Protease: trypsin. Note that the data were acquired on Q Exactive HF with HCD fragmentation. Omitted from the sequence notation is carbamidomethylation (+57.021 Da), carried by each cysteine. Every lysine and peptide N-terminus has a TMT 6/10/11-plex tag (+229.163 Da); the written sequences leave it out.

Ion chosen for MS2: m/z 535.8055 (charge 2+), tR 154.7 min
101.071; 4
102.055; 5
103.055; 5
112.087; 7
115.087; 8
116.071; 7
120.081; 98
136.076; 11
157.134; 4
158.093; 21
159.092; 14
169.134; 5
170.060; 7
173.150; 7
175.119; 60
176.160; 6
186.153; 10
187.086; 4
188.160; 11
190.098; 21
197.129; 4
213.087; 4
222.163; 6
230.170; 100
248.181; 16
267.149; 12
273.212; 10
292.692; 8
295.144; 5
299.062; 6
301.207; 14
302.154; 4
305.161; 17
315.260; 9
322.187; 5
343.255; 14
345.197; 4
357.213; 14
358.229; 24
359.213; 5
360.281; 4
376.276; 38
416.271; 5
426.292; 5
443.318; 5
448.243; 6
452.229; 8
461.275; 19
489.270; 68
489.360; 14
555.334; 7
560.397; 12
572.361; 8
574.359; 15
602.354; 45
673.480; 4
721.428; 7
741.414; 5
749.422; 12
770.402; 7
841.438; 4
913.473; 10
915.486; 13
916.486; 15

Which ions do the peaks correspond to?
175.119 [y1 +R] | 322.187 [y2 +F] | 770.402 [y6] | 301.207 [b1 +A] | 358.229 [b2 +G] | 489.270 [b3 +M] | 602.354 [b4 +I] | 749.422 [b5 +F] | 158.093 [y1-NH3] | 305.161 [y2-NH3] | 452.229 [y3-NH3] | 273.212 [a1] | 461.275 [a3] | 574.359 [a4] | 721.428 [a5] | 267.149 [internal FF-CO] | 295.144 [internal FF] | 302.154 [internal GMI] | 112.087 [immonium R-NH3] | 120.081 [immonium F] | 230.170 [whole tag]

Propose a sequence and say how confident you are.
AGMIFFR [firm]

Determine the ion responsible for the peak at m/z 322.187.
The ion y2 gives the peak at m/z 322.187; it corresponds to the last 2 residues (FR), charge 1+.

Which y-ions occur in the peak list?
y1, y2 and y6.

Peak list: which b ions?
b1, b2, b3, b4 and b5.

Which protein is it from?
Serine hydroxymethyltransferase (EMIHUDRAFT_433725, R1DPF5), residues 247 to 253.